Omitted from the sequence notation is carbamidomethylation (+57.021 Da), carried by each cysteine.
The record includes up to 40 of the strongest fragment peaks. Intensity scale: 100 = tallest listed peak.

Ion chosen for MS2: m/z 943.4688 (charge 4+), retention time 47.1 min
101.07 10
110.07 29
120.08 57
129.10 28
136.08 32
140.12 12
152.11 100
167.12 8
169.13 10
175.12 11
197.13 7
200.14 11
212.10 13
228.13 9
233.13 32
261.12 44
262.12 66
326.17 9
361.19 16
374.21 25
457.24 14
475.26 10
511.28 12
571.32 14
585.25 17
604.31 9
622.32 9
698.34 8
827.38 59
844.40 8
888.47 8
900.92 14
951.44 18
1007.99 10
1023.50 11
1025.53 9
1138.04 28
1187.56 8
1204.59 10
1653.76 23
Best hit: FNVPVSDADIEK(cr)LPYITFPEGSEEHTYLHAQR
Conf.: 90%
Modified residues: crotonylation on K12
Monoisotopic mass: 3769.8264 Da
Mass error: +5.2 ppm
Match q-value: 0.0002
Protein's organism: Escherichia coli
Residues the ladder does not order: F1-N2, P4-E11, K12-L13, P14-Y15, P19-E24, T26-L28, H29-Q31
What each peak is: [(175.12, "y1"), (511.28, "y4"), (888.47, "y7"), (1025.53, "y8"), (1653.76, "y14"), (827.38, "y14^2"), (900.92, "y15^2"), (951.44, "y16^2"), (1007.99, "y17^2"), (1138.04, "y19^2"), (262.12, "b2"), (361.19, "b3"), (1187.56, "b11"), (169.13, "int VP-CO"), (197.13, "int VP"), (233.13, "int PY-CO"), (261.12, "int PY"), (326.17, "int EK(cr)"), (374.21, "int LPY"), (475.26, "int PYIT"), (585.25, "int PVSDAD"), (622.32, "int PYITF"), (101.07, "immonium Q"), (110.07, "immonium H"), (120.08, "immonium F"), (136.08, "immonium Y")]

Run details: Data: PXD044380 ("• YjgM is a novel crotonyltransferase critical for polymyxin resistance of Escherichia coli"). The analysed material came from Escherichia coli. Sample details: material: whole-cell protein; genotype: wild type; extract: crotonyl-lysine peptide enrichment. The protein sample was treated with trypsin for digestion. Setup: Q Exactive, HCD.